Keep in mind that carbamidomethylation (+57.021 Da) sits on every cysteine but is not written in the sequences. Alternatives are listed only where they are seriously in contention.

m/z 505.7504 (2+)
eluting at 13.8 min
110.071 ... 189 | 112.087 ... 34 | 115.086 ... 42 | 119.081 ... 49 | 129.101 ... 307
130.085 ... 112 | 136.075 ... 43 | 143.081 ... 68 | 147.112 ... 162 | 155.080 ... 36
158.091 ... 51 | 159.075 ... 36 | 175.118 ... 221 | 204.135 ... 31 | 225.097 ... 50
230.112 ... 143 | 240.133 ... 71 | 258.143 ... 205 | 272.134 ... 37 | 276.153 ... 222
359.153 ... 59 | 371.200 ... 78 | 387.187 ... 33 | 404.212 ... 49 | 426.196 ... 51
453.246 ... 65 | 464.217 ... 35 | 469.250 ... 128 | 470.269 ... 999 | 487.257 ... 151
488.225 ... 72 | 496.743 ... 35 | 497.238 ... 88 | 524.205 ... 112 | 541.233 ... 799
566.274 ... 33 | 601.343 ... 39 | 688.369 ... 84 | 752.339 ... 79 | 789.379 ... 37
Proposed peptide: PGDRDPPTR
Posterior probability: 95%
Backbone bonds with an ion: 4 of 8
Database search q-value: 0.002
Measured neutral mass: 1009.486 Da
Termini: one end was not made by the enzyme
Annotated peaks: 112.09: imm R-17, 155.08: b2, 158.09: y1-17, 175.12: y1, 272.13: internal DR, 371.20: y6^2, 453.25: y4-17, 470.27: y4, 496.74: precursor-18^2, 497.24: precursor-17^2, 524.21: b5-17, 541.23: b5

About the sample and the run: Sample origin: Homo sapiens. RIPA lysis, anti-FLAG M2 bead immunoprecipitation, FASP trypsin digestion; nanoLC (C18, 60 min gradient) on Orbitrap Exploris 480 with FAIMS (-40/-60 V), DDA HCD, label-free. The enzyme used for digestion was trypsin. The instrument was Orbitrap Exploris 480, and the fragmentation method was HCD.